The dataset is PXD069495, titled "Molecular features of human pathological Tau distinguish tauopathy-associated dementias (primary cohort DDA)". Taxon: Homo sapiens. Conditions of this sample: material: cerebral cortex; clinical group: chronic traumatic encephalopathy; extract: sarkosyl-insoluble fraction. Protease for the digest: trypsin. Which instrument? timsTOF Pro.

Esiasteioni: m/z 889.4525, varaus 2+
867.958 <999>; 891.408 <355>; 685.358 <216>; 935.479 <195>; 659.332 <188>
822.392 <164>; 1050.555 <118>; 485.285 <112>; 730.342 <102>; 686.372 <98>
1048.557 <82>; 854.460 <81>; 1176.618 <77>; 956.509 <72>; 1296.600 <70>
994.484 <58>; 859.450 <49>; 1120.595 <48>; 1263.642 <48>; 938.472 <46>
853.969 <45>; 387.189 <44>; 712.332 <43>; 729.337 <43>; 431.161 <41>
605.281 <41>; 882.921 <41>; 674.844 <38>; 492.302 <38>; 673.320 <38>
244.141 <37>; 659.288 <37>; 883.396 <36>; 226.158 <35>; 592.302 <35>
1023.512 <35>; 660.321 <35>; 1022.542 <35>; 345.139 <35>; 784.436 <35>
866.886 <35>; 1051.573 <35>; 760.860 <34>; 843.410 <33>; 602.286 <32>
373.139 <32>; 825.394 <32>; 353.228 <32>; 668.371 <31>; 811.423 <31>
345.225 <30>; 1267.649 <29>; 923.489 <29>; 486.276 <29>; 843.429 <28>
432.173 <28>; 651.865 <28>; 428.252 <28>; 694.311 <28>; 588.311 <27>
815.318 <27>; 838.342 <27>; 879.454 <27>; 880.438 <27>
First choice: AVSEQSGAIIYC(+71.04)PVNR
Assignment confidence: 99%
Lower-ranked matches: none
PTMs: propionamide on C12
Mass error: +4.3 ppm
Intensity explained: 29%
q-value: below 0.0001
From protein: SH2 domain-containing protein 3C (SH2D3C, Q8N5H7)
Position in protein: 306-321
Protein's organism: Homo sapiens
Observed mass: 1776.890 Da
Peaks accounted for: 935.479 y7, 659.332 y5, 822.392 y6, 485.285 y4, 730.342 b8, 1048.557 y8, 1176.618 y10, 956.509 b10, 1263.642 y11, 387.189 b4, 712.332 b8-H2O, 659.288 b7, 345.139 SEQ internal, 602.286 b6, 825.394 b9-H2O, 843.429 b9, 432.173 SEQS internal, 880.438 prec-H2O 2+